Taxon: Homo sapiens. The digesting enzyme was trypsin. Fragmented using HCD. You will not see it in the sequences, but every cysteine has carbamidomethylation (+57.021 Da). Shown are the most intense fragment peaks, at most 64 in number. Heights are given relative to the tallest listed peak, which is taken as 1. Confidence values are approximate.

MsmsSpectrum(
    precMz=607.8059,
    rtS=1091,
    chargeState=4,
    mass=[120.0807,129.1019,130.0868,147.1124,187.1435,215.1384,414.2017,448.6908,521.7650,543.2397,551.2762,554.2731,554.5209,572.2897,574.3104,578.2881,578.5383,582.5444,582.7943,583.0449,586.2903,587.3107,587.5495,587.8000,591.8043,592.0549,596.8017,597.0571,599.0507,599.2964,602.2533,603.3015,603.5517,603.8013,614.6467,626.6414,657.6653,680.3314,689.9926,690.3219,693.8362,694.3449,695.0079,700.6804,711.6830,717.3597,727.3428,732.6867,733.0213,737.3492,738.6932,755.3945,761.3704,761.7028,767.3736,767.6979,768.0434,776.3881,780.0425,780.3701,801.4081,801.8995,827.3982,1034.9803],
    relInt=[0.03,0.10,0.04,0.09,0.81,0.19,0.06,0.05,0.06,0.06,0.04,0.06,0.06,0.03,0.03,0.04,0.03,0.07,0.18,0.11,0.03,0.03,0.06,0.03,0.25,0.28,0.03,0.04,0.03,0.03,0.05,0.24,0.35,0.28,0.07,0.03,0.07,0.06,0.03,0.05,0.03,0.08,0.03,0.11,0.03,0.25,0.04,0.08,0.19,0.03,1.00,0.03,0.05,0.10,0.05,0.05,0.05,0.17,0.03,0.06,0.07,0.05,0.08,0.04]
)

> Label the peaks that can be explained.
y1 +K = 147.1124, y5 = 680.3314, y6 +F = 827.3982, y6++ = 414.2017, y8++ +SK = 521.7650, y9++ +E = 586.2903, y14+++ = 614.6467, y15+++ +E = 657.6653, y16+++ +E = 700.6804, y17+++ +N = 738.6932, y17++++ = 554.2731, y18+++ +L = 776.3881, y18++++ = 582.5444, b2 +TL = 215.1384, b11++ = 693.8362, b13++ +SK = 801.4081, b15+++ +FE = 626.6414, b18+++ +EM[Oxidation]K = 761.3704, y1-H2O = 129.1019, y1-NH3 = 130.0868, a2 = 187.1435, precursor-CH4SO++++ = 591.8043, precursor-H2O++++ = 603.3015, precursor-NH3++++ = 603.5517, imm. F = 120.0807, y17++++ isotope = 554.5209, y18++++ isotope = 582.7943, y18++++ 2nd isotope = 583.0449, precursor-CH4SO++++ isotope = 592.0549, precursor-NH3++++ isotope = 603.8013, b18+++ isotope = 761.7028

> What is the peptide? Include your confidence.
TLNEEKRKEEESKFEEM[Oxidation]KK (0.99)